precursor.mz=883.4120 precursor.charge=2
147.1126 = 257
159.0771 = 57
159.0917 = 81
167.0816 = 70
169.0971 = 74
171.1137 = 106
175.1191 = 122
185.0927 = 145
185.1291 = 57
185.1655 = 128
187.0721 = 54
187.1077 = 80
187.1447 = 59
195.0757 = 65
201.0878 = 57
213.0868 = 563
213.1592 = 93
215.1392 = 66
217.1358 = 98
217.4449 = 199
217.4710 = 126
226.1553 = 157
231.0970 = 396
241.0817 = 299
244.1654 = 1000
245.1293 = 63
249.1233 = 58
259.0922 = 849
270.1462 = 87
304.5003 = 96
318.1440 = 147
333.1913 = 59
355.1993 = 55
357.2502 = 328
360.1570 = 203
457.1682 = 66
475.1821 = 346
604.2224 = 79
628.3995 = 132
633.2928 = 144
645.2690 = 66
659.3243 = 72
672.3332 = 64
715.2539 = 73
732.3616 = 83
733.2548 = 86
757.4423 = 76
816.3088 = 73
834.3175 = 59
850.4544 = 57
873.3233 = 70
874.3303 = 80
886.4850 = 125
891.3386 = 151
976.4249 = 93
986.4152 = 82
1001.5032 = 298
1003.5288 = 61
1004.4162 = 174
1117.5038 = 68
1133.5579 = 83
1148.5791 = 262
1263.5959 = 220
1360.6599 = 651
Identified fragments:
147.11,y1
159.08,internal-TG
171.11,internal-GI
185.09,internal-PD-CO
213.09,internal-PD
226.16,y2-H2O
231.10,a2
241.08,b2-H2O
244.17,y2
245.13,internal-FP
259.09,b2
357.25,y3
360.16,internal-FPD
475.18,internal-PDFD
604.22,internal-PDFDE
628.40,y6
757.44,y7
886.49,y8
1001.50,y9
1148.58,y10
1263.60,y11
1360.66,y12
Best candidate: EEFPDFDEETGILPK (0.99)
Modified residues: none; Molecular formula: C80H116N16O29; Theoretical neutral mass: 1764.8094 Da; Explained intensity: 65%; Backbone bonds with an ion: 11 of 14; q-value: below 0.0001; Protein's organism: Homo sapiens; Observed mass: 1764.809 Da

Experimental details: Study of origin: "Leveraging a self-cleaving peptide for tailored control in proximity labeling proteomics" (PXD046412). Sampled organism(s): Homo sapiens. Proteins were cut into peptides with trypsin. Instrument used: Q Exactive HF. Note that fragments of known charge are reported as if singly charged.